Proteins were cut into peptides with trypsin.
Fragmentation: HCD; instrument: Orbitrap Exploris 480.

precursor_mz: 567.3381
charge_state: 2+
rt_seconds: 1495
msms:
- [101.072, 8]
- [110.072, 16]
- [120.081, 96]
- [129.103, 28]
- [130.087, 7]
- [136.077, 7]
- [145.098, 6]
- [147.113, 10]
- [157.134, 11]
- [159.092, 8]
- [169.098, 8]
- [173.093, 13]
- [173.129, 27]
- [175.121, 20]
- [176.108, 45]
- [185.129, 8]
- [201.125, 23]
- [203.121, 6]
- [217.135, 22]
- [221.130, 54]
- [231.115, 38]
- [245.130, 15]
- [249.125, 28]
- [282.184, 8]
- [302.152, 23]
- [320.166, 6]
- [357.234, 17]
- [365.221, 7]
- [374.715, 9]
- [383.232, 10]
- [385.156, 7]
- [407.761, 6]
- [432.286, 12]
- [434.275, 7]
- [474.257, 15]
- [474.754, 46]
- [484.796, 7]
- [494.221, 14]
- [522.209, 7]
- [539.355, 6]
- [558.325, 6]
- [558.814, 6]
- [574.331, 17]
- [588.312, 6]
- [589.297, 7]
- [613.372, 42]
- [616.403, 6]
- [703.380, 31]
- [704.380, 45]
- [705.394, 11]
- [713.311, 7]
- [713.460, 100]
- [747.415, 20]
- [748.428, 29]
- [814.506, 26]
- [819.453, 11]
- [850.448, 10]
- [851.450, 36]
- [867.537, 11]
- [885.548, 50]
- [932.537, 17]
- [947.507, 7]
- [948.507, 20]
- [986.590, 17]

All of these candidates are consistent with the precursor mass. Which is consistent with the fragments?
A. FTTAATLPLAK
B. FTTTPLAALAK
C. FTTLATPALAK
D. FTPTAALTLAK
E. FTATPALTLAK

E: FTATPALTLAK.

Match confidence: 99%
Peak labels: y7 at 713.460, imm. F at 120.081, a2 at 221.130, y9 at 885.548, b2-H2O at 231.115, b2 at 249.125, y1-H2O at 129.103, y8 at 814.506, y2-NH3 at 201.125, b3-H2O at 302.152, y7^2 at 357.234, y10 at 986.590, internal TA at 173.093, y4 at 432.286, y9-H2O at 867.537, internal AL-CO at 157.134, y1 at 147.113, internal TPAL at 383.232, internal PAL at 282.184, internal AL at 185.129, internal PA at 169.098, y9-H2O^2 at 434.275, y1-NH3 at 130.087, y10-H2O^2 at 484.796, b6 at 589.297, internal TA-CO at 145.098, y6 at 616.403, precursor-NH3^2 at 558.814, y8^2 at 407.761, b3 at 320.166, precursor-H2O^2 at 558.325